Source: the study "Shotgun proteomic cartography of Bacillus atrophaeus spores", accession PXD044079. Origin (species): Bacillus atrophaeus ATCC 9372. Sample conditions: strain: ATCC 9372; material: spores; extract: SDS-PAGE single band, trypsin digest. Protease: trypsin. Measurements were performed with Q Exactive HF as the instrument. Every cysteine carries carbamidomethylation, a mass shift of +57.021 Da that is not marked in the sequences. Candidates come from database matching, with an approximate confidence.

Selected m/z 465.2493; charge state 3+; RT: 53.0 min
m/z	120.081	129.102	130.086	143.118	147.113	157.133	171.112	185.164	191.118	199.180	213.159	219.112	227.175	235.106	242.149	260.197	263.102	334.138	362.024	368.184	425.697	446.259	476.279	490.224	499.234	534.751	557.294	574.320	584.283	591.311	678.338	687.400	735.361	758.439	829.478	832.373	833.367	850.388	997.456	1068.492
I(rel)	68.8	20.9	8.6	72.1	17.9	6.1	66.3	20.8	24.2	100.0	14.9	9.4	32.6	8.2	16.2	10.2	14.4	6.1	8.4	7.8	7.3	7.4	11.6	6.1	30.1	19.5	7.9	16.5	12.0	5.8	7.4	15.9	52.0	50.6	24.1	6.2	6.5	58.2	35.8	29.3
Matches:
#1 IIVAFDGSDNSKK, probability 0.99
Molecular formula: C61H100N16O21
Precursor mass error: +0.8 ppm
Bond coverage: 9 of 12
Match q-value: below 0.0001
Protein: Stress response protein, UspA family (BATR1942_02470, A0ABM5LUC5)
Residues: 7-19
Peaks accounted for:
199.180 → a(2)
120.081 → immonium F
850.388 → y(8)
735.361 → y(7)
997.456 → y(9)
227.175 → b(2)
499.234 → y(9)(2+)
1068.492 → y(10)
191.118 → int. AF-CO
129.102 → y(1)-H2O
185.164 → int. IV-CO
534.751 → y(10)(2+)
147.113 → y(1)
213.159 → int. IV
263.102 → int. FD
584.283 → y(11)(2+)
476.279 → y(4)
219.112 → int. AF
130.086 → y(1)-NH3
235.106 → int. FD-CO
368.184 → y(7)(2+)
678.338 → y(6)
425.697 → y(8)(2+)
833.367 → y(8)-NH3
832.373 → y(8)-H2O
334.138 → int. AFD
490.224 → y(9)-H2O(2+)
591.311 → y(5)
Apparently also in the isolation window: VAALQADLK [z=2] - b(2) 171.112, b(3) 242.149, y(2) 260.197, y(4) 446.259, y(5) 574.320, y(6) 687.400, y(7) 758.439, y(8) 829.478